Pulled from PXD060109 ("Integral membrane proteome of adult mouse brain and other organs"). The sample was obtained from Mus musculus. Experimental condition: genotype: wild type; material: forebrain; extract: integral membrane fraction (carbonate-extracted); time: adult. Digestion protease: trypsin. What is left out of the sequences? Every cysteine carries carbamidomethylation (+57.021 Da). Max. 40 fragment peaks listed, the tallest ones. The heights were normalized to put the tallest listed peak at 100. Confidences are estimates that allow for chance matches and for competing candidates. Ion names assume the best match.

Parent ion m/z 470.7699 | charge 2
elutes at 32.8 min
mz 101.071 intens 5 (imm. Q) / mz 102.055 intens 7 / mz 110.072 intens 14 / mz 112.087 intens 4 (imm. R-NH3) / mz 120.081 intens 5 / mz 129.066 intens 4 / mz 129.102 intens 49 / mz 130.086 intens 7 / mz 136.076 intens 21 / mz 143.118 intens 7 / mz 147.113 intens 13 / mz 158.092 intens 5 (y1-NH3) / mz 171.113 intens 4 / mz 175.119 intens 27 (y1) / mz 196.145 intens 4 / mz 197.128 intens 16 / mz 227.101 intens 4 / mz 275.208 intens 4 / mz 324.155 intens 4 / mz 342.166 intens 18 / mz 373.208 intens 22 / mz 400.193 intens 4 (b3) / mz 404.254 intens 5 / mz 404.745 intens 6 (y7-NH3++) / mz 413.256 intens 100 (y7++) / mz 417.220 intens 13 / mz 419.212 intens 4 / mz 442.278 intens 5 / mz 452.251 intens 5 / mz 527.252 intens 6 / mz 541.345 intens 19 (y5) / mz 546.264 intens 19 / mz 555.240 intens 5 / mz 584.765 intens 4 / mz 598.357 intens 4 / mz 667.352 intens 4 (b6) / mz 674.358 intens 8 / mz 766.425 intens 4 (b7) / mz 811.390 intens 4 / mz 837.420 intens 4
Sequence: DQRPGLVR, probability 0.95
Mods: none
Calculated monoisotopic mass: 939.5250 Da
Bonds covered: 4 of 7
Source protein: Receptor-type tyrosine-protein phosphatase-like N (Ptprn, Q60673)
Species: Mus musculus
Measured neutral mass: 939.525 Da
Order not shown by the fragments: Q2-R3, P4-L6